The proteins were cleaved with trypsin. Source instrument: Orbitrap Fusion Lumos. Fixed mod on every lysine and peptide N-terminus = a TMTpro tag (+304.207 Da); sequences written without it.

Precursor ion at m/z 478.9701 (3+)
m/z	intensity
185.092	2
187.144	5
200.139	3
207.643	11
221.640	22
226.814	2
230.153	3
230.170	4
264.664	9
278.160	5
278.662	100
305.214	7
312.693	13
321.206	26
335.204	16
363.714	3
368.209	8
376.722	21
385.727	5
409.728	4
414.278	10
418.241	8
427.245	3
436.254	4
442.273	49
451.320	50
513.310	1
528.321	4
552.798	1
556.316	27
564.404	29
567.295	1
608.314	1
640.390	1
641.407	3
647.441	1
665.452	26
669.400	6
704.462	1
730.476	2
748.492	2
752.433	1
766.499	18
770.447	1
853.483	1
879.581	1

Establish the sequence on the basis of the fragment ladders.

Precursor m/z 478.9701 at 3+ works out to 1433.888 Da neutral mass.

y ladder (C-terminus first), start = water + proton (19.018):
y1 451.320: +432.302 = K(+304.21)
y2 564.404: +113.084 = L/I
y3 665.452: +101.048 = T
y4 766.499: +101.047 = T
y5 879.581: +113.082 = L/I
Subtract the last y ion from the whole peptide (MH+): 555.31 = possibly H + N, after taking off the terminal +304.21 (order not shown)

Series: b; read from: N-terminus; start: a proton (1.007):
b1 442.273: +441.266 = H with the terminal +304.21
b2 556.316: +114.043 = N
b3 669.400: +113.084 = L/I
b4 770.447: +101.047 = T
Subtracting water and the last b ion from MH+: 646.44 = a stretch that the mass alone does not identify

matched_peptide = HNLTTLK; calculated_mass = 1433.885 Da. Telling L from I takes more than these masses.

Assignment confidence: 0.99
Ions assigned:
451.320	y1
564.404	y2
665.452	y3
766.499	y4
879.581	y5
442.273	b1
221.640	b1++
556.316	b2
278.662	b2++
669.400	b3
335.204	b3++
770.447	b4
385.727	b4++
436.254	b5++
647.441	y3-H2O
748.492	y4-H2O
752.433	b4-H2O
376.722	b4-H2O++
853.483	b5-H2O
427.245	b5-H2O++
414.278	a1
528.321	a2
641.407	a3
305.214	cleaved tag